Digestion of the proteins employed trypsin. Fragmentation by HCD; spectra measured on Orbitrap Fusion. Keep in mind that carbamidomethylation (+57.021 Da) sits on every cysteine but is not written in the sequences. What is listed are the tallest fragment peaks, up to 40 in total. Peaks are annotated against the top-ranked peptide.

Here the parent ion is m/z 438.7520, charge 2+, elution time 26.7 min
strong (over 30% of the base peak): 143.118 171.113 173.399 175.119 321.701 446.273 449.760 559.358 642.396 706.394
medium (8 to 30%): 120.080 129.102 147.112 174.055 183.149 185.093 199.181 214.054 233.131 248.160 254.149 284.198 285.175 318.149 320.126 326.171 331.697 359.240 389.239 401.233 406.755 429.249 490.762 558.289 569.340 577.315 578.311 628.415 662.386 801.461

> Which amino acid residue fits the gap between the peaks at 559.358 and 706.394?
The gap is 147.036, which matches methionine (M) with oxidation, residue mass 147.035.

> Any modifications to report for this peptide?
Yes, the peptide has oxidation on M3.

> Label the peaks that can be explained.
175.12 = y1 +R, 359.24 = y3 +AI, 446.27 = y4 +S, 559.36 = y5 +I, 706.39 = y6 +M[Oxidation], 171.11 = b2 +GL, 318.15 = b3 +M[Oxidation], 429.25 = y4-NH3, 642.40 = y6-CH4SO, 801.46 = y7-H2O, 401.23 = y7-H2O 2+, 254.15 = b3-CH4SO, 143.12 = a2, 406.76 = prec-CH4SO 2+

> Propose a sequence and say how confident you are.
GLM[Oxidation]ISAIR (very high)

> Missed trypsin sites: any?
None present.

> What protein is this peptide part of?
Acetoin:2,6-dichlorophenolindophenol oxidoreductase subunit beta (acoB, A0A0D8FYN8), residues 168 to 175.

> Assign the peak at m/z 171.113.
m/z 171.113 is labelled b2, which refers to the first 2 residues (GL), charge 1+.

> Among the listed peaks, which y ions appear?
y1, y3, y4, y5 and y6.